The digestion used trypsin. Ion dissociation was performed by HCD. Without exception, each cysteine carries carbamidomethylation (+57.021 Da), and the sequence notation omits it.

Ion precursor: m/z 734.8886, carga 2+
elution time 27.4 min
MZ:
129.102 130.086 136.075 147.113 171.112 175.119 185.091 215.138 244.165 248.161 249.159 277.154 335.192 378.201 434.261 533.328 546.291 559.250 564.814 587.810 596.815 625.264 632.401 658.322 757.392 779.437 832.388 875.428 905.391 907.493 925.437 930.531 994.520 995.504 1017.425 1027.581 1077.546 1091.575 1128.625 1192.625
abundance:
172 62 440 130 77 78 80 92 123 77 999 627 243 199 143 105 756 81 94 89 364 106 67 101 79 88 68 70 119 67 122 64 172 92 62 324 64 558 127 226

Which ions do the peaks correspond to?
129.102 -> y1-H2O | 130.086 -> y1-NH3 | 136.075 -> Y immonium | 147.113 -> y1 | 185.091 -> PS internal | 215.138 -> IT internal | 248.161 -> y2 | 249.159 -> a2 | 277.154 -> b2 | 335.192 -> y3 | 378.201 -> b3 | 434.261 -> y4 | 533.328 -> y5 | 546.291 -> y10++ | 559.250 -> PSQM[+15.9949]V internal | 564.814 -> y11-CH4SO++ | 587.810 -> y11-H2O++ | 596.815 -> y11++ | 632.401 -> y6 | 658.322 -> PSQM[+15.9949]VV internal | 779.437 -> y7 | 907.493 -> y8 | 930.531 -> y9-CH4SO | 994.520 -> y9 | 1027.581 -> y10-CH4SO | 1091.575 -> y10 | 1128.625 -> y11-CH4SO | 1192.625 -> y11

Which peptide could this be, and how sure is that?
YITPSQM[+15.9949]VVVSTK [confident]

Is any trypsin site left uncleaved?
No site was missed.

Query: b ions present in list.
b2 and b3.